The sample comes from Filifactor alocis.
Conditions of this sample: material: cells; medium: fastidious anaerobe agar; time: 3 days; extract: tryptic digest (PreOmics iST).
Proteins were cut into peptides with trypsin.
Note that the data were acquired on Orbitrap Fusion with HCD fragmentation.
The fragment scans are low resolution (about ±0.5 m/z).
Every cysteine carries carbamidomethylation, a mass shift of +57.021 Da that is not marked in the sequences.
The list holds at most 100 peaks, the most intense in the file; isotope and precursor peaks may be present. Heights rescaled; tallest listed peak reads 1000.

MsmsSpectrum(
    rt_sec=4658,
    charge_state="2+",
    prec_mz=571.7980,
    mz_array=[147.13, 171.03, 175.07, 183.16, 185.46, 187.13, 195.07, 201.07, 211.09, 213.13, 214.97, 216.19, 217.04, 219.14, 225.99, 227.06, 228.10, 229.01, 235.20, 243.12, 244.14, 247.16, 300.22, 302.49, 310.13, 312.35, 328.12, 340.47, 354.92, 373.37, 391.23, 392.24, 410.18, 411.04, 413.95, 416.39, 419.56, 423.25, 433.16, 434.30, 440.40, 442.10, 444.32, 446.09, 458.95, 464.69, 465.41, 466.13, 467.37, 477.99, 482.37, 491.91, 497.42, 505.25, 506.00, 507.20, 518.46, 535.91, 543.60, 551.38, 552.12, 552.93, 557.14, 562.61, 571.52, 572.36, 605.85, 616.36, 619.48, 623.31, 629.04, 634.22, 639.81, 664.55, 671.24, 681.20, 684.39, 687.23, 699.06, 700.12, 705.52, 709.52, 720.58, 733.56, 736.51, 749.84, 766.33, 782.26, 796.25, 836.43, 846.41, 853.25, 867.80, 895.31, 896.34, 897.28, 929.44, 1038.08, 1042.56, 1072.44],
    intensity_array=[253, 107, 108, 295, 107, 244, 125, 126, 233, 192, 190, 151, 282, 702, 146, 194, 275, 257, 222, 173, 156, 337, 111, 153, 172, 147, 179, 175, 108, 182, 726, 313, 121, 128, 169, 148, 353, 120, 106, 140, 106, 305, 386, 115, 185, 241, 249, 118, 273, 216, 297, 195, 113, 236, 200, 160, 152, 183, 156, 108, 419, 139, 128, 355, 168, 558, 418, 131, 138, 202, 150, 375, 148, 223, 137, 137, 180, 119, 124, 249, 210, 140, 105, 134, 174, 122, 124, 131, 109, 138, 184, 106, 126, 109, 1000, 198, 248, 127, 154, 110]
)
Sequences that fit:
  FVYVENPFK | 98%
Mods: none | Elemental formula: C57H79N11O14 | Monoisotopic mass: 1141.5808 Da | Mass error: +0.6 ppm | Bond coverage: 6 of 8 | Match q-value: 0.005 | From protein: Glutaconate CoA-transferase subunit A (gctA, D6GTN1) | Residues: 152-160 | Organism: Filifactor alocis | Measured neutral mass: 1141.581 Da | Order not fixed by the main ion series: F1-V2, P7-F8
Ions assigned: 147.13 -> y1+; 219.14 -> a2+; 247.16 -> b2+; 391.23 -> y3+; 410.18 -> b3+; 505.25 -> y4+; 562.61 -> parent-H2O++; 634.22 -> y5+; 896.34 -> y7+; 897.28 -> y7+ M+1